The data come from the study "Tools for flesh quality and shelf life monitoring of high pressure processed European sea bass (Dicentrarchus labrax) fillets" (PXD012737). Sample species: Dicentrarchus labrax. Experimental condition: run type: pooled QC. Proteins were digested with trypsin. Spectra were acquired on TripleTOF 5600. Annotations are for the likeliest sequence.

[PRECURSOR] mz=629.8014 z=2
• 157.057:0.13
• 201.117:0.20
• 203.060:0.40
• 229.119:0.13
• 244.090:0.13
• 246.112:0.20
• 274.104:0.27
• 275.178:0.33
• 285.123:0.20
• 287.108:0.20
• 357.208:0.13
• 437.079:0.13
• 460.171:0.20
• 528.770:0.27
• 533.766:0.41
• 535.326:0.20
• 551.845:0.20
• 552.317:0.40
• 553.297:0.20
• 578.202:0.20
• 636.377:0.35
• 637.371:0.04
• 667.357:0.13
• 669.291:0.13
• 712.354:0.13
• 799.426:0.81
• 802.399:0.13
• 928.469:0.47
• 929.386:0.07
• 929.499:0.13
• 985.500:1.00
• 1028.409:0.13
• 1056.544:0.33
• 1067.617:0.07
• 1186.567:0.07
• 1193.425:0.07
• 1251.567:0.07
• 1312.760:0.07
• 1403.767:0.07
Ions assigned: 985.500 [y9], 799.426 [y7], 928.469 [y8], 636.377 [y6], 1056.544 [y10], 274.104 [b3], 528.770 [y10^2+], 246.112 [a3], 460.171 [b5], 535.326 [y5]
Assignment: SDAGEYTFLAGK (prob. 99%)
Calculated monoisotopic mass: 1257.5877 Da; Precursor error: +0.4 ppm; Bonds covered: 6 of 11; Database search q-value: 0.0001; Organism: Dicentrarchus labrax; Neutral mass: 1257.588 Da